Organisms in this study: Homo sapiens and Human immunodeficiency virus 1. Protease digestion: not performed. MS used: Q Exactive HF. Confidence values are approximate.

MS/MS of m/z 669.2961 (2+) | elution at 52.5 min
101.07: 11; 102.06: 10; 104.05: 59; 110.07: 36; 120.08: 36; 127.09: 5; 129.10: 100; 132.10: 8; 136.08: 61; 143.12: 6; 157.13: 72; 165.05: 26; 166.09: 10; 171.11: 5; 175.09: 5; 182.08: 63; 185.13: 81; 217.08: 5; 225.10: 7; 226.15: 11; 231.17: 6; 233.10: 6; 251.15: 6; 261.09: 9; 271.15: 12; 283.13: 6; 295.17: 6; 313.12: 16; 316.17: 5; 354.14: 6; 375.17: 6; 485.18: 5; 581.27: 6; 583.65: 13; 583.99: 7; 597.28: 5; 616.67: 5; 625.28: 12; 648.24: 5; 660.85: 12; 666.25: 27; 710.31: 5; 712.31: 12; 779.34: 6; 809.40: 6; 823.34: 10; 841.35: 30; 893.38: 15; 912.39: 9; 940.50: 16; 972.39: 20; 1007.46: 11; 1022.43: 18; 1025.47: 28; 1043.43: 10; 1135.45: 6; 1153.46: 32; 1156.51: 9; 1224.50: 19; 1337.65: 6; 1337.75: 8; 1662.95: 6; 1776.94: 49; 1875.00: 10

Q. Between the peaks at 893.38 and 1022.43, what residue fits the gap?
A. They sit 129.05 apart, and that matches glutamate (E) (residue mass 129.04).

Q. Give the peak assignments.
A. y1 182.08, y2 313.12, y5 666.25, y6 779.34, y7 893.38, y8 1022.43, y9 1153.46, y10 1224.50, b2 185.13, b3 316.17, b7 809.40, b9 1025.47, b10 1156.51, y5-H2O 648.24, y9-H2O 1135.45, b9-H2O 1007.46, a2 157.13, internal SE 217.08, internal HS 225.10, internal ME-CO 233.10, internal IH 251.15, internal ME 261.09, internal HSE 354.14, internal HSEM 485.18, imm(E) 102.06, imm(M) 104.05, imm(H) 110.07, imm(Y) 136.08

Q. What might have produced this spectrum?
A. IAMENIHSEMY (99%)

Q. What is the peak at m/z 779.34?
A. m/z 779.34 corresponds to y6, i.e. the last 6 residues (IHSEMY), charge 1+.

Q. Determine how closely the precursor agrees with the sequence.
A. By calculation the m/z is 669.2969, which means an error of -1.1 ppm.

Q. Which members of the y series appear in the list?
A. y1, y2, y5, y6, y7, y8, y9 and y10.